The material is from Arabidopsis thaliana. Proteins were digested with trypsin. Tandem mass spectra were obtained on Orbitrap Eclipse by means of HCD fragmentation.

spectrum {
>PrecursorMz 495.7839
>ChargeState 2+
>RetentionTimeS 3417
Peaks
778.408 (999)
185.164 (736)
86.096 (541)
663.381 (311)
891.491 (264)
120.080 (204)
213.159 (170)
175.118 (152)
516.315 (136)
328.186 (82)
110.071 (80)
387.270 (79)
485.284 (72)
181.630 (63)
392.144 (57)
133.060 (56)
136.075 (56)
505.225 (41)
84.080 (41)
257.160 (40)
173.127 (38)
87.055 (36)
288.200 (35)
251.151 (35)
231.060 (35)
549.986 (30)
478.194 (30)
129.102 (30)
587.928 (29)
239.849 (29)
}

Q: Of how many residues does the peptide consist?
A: The peptide is 8 residues long.

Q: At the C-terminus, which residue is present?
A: Arginine [R].

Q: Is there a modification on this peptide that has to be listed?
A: No modifications to list.

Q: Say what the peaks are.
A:
y1: 175.118
y3: 387.270
y4: 516.315
y5: 663.381
y6: 778.408
y7: 891.491
b2: 213.159
b3: 328.186
y2-17: 257.160
a2: 185.164
internal DFE: 392.144
internal LDFE: 505.225
imm. L/I: 86.096
imm. F: 120.080

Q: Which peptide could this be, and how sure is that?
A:
* VLDFELVR - near certain